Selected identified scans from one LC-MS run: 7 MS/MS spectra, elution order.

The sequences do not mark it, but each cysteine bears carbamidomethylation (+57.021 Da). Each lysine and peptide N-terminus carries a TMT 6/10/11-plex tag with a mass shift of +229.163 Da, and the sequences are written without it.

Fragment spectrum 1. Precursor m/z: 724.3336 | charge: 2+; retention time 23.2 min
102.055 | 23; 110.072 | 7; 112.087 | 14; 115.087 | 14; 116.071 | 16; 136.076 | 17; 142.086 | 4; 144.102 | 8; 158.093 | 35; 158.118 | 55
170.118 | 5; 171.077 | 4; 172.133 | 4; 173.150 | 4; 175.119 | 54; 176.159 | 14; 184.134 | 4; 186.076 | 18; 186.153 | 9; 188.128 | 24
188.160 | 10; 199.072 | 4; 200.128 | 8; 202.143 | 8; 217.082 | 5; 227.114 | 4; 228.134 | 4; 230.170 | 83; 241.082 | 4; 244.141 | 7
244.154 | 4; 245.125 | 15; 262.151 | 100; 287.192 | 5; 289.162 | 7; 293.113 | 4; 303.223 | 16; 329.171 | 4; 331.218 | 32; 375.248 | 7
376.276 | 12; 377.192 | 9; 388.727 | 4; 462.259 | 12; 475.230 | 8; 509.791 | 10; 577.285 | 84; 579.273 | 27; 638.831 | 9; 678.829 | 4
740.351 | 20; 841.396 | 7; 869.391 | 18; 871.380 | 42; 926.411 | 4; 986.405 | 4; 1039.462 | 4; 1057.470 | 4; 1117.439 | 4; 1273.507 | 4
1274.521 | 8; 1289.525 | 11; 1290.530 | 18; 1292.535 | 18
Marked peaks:
- y1 +R, 175.12
- y2 +S, 262.15
- y5 +TSE, 579.27
- y7 +YE, 871.38
- y8 +D, 986.41
- y9 +M, 1117.44
- b1 +T, 331.22
- b2 +M, 462.26
- b3 +D, 577.29
- b4 +Y, 740.35
- b5 +E, 869.39
- b7 +TS, 1057.47
- y1-NH3, 158.09
- y2-H2O, 244.14
- y2-NH3, 245.13
- b7-H2O, 1039.46
- a1, 303.22
- a5, 841.40
- int SE-H2O, 199.07
- int SE, 217.08
- int YE, 293.11
- E immonium, 102.06
- R-NH3 immonium, 112.09
- Y immonium, 136.08
- tag ion, 230.17
Candidates: {"TMDYETSESR": "very strong, 99%"}
Modifications: only the fixed ones
Elemental formula: C56[13C]4H95N14[15N]O24S
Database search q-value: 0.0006

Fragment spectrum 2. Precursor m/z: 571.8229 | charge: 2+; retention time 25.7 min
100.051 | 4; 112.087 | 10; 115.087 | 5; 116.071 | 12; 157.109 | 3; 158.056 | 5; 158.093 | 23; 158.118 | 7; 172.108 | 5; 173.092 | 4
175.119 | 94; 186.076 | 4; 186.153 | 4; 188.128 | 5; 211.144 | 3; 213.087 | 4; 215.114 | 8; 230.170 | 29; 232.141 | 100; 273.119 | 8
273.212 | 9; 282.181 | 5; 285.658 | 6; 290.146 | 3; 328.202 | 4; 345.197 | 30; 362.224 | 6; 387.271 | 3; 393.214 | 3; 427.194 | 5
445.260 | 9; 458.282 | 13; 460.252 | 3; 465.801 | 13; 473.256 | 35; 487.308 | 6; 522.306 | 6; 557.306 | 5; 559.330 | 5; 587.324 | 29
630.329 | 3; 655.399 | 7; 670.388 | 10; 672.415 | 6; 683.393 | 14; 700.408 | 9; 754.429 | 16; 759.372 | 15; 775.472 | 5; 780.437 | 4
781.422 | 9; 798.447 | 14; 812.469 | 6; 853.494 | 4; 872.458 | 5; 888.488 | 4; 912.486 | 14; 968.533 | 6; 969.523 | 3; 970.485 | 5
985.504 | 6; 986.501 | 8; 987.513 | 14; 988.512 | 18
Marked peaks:
- y1 +R, 175.12
- y2 +D, 290.15
- y4 +AV, 460.25
- y6 +PL, 670.39
- y7 +Q, 798.45
- b1 +D, 345.20
- b2 +Q, 473.26
- b4 +PL, 683.39
- b5 +A, 754.43
- b6 +V, 853.49
- b7 +D, 968.53
- y1-H2O, 157.11
- y1-NH3, 158.09
- y2-NH3, 273.12
- y7-H2O, 780.44
- y7-NH3, 781.42
- a2, 445.26
- a4, 655.40
- int PLA, 282.18
- R-NH3 immonium, 112.09
- tag ion, 230.17
Candidates: {"DQPLAVDR": "very strong, 99%"}
Modifications: only the fixed ones
Elemental formula: C46[13C]4H84N13[15N]O16
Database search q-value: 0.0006

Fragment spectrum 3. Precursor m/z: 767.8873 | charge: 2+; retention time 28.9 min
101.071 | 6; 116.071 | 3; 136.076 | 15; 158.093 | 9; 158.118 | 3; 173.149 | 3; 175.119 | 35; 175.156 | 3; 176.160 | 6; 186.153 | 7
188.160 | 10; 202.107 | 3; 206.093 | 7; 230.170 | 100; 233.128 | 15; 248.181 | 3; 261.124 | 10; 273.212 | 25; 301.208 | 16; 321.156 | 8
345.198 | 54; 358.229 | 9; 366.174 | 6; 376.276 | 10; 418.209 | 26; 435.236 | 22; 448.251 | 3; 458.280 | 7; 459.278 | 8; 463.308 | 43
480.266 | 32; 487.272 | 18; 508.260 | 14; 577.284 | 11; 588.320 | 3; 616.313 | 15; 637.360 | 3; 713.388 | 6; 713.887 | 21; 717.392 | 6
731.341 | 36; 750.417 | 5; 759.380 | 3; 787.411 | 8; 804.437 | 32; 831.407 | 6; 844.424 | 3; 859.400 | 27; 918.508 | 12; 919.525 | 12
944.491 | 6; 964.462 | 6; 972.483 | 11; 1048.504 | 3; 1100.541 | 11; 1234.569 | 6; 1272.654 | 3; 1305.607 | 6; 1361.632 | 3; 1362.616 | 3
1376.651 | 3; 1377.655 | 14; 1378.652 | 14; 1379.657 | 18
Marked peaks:
- y1 +R, 175.12
- y3 +PY, 435.24
- y6 +QLQ, 804.44
- y8 +ED, 1048.50
- y10 +GE, 1234.57
- b1 +A, 301.21
- b2 +G, 358.23
- b3 +E, 487.27
- b4 +E, 616.31
- b5 +D, 731.34
- b6 +Q, 859.40
- b7 +L, 972.48
- b8 +Q, 1100.54
- y1-NH3, 158.09
- y2-NH3, 321.16
- y3-NH3, 418.21
- y6-NH3, 787.41
- a1, 273.21
- a3, 459.28
- a4, 588.32
- a6, 831.41
- a7, 944.49
- precursor-NH3++, 759.38
- int PY-CO, 233.13
- int PY, 261.12
- Q immonium, 101.07
- Y immonium, 136.08
- tag ion, 230.17
Candidates: {"AGEEDQLQPYR": "very strong, 99%"}
Modifications: only the fixed ones
Elemental formula: C63[13C]4H104N17[15N]O23
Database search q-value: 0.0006

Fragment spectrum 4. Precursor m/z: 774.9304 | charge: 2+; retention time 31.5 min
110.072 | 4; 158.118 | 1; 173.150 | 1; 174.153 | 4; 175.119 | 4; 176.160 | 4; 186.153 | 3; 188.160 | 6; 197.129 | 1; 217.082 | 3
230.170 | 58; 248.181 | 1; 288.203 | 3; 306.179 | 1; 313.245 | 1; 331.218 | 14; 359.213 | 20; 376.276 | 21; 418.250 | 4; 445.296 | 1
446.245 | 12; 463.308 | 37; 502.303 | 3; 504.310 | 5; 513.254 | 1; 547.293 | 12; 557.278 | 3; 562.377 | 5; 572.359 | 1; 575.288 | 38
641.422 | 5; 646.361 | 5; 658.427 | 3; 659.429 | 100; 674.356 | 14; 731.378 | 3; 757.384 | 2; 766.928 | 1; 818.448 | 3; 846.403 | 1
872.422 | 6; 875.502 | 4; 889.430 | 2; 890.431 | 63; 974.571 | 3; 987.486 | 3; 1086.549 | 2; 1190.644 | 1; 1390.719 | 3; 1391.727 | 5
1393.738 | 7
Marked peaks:
- y1 +K, 376.28
- y2 +S, 463.31
- y3 +V, 562.38
- y4 +P, 659.43
- y6 +TD, 875.50
- y7 +V, 974.57
- y9 +SE, 1190.64
- b1 +E, 359.21
- b2 +S, 446.25
- b3 +E, 575.29
- b4 +V, 674.36
- b6 +TD, 890.43
- b7 +P, 987.49
- b8 +V, 1086.55
- y2-H2O, 445.30
- y4-H2O, 641.42
- b3-H2O, 557.28
- b6-H2O, 872.42
- a1, 331.22
- a2, 418.25
- a3, 547.29
- a4, 646.36
- int PV, 197.13
- int SE, 217.08
- tag ion, 230.17
Candidates: {"ESEVTDPVSK": "very strong, 99%"}
Modifications: only the fixed ones
Elemental formula: C61[13C]8H115N13[15N]2O24
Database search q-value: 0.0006

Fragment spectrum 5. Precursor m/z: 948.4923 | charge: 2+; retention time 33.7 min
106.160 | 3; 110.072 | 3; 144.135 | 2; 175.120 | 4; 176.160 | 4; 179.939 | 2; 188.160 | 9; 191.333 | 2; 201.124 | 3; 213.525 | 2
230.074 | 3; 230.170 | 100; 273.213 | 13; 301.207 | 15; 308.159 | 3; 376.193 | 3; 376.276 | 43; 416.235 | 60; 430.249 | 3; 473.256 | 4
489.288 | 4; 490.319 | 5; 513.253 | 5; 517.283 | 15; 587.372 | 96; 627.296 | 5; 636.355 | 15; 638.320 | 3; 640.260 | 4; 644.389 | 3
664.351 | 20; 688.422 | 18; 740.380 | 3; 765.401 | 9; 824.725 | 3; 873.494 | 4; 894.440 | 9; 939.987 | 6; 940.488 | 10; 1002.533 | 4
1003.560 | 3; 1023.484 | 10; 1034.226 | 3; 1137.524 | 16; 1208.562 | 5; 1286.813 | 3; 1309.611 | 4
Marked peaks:
- y1 +K, 376.28
- y2 +N, 490.32
- y3 +P, 587.37
- y4 +T, 688.42
- y6 +NA, 873.49
- y7 +E, 1002.53
- b1 +A, 301.21
- b2 +D, 416.24
- b3 +T, 517.28
- b4 +F, 664.35
- b5 +T, 765.40
- b6 +E, 894.44
- b7 +E, 1023.48
- b8 +N, 1137.52
- b9 +A, 1208.56
- b10 +T, 1309.61
- a1, 273.21
- a3, 489.29
- a4, 636.36
- precursor-NH3++, 939.99
- tag ion, 230.17
- precursor-NH3++ isotope, 940.49
Candidates: {"ADTFTEENATPNK": "very strong, 99%"}
Modifications: only the fixed ones
Elemental formula: C76[13C]8H132N18[15N]2O29
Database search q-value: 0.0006

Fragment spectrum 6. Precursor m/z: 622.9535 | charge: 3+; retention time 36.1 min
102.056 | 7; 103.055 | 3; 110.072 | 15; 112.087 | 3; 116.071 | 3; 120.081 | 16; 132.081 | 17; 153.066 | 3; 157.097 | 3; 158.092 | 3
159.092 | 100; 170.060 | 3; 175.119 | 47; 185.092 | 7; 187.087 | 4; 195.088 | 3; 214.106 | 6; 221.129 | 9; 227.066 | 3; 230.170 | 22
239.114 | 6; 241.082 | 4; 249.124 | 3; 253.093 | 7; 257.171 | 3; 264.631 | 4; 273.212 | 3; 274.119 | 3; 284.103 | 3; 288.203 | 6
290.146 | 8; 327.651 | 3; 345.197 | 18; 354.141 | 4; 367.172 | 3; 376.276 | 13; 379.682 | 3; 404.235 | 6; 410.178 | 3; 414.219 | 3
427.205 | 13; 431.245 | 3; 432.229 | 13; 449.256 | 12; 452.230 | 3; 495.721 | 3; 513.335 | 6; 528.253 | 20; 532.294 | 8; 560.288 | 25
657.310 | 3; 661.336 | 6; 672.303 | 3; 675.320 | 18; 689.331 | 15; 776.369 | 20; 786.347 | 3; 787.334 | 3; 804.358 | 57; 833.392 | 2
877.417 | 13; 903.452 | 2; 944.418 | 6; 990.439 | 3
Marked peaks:
- y1 +R, 175.12
- y2 +D, 290.15
- y3 +H, 427.21
- y3++, 214.11
- y4 +T, 528.25
- y4++, 264.63
- y5 +F, 675.32
- y6 +T, 776.37
- y7 +T, 877.42
- b1 +D, 345.20
- b2 +S, 432.23
- b3 +Q, 560.29
- b4 +E, 689.33
- b5 +D, 804.36
- b6 +W, 990.44
- y1-NH3, 158.09
- y3-NH3, 410.18
- y5-H2O, 657.31
- y6-H2O++, 379.68
- b2-H2O, 414.22
- b4-NH3, 672.30
- b5-H2O, 786.35
- b5-NH3, 787.33
- a2, 404.24
- a3, 532.29
- a4, 661.34
- int TF-CO, 221.13
- int TH, 239.11
- int TF, 249.12
- int HD, 253.09
- int THD, 354.14
- E immonium, 102.06
- H immonium, 110.07
- R-NH3 immonium, 112.09
- F immonium, 120.08
- W immonium, 159.09
- tag ion, 230.17
Candidates: {"DSQEDWTTFTHDR": "very strong, 99%"}
Modifications: only the fixed ones
Elemental formula: C77[13C]4H116N21[15N]O29
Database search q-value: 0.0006

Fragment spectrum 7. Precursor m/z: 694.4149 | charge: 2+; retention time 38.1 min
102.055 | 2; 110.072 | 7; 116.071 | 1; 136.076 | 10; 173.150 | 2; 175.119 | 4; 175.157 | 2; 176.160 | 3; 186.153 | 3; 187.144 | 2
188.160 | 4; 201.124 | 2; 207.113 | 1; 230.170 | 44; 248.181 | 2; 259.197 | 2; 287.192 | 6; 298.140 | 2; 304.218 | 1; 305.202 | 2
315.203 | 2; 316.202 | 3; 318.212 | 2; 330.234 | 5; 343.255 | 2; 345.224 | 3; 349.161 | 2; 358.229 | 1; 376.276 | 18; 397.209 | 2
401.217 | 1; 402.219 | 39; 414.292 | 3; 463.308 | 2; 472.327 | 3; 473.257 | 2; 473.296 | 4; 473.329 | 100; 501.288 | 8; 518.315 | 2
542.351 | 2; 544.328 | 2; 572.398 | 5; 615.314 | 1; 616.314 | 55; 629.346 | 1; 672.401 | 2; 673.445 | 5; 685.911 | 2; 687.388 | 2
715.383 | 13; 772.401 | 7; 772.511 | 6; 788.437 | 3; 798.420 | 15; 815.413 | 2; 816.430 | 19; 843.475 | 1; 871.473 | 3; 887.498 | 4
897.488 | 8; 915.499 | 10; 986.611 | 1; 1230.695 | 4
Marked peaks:
- y1 +K, 376.28
- y2 +P, 473.33
- y3 +V, 572.40
- y4 +T, 673.45
- y5 +V, 772.51
- y7 +VD, 986.61
- b1 +G, 287.19
- b2 +D, 402.22
- b3 +V, 501.29
- b4 +D, 616.31
- b5 +V, 715.38
- b6 +T, 816.43
- b7 +V, 915.50
- b6-H2O, 798.42
- b7-H2O, 897.49
- a1, 259.20
- a3, 473.30
- a5, 687.39
- a6, 788.44
- a7, 887.50
- int VT, 201.12
- tag ion, 230.17
Candidates: {"GDVDVTVPK": "very strong, 99%"}
Modifications: only the fixed ones
Elemental formula: C56[13C]8H108N12[15N]2O19
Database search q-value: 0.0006

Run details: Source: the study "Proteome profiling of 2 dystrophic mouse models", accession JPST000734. This sample is of Mus musculus origin. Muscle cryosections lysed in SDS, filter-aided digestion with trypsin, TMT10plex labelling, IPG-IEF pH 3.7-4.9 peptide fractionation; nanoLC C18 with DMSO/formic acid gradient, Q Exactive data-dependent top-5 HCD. Conditions of this sample: strain: C57BL/6 background; material: tibialis anterior muscle; health: mixed: healthy and Duchenne muscular dystrophy models; time: 80 weeks of age; multiplexed genotypes: wild type, mdx, mdx52 (3 mice each); fraction: IEF fraction 23. The digesting enzyme was trypsin. Instrument: Q Exactive; fragmentation: HCD.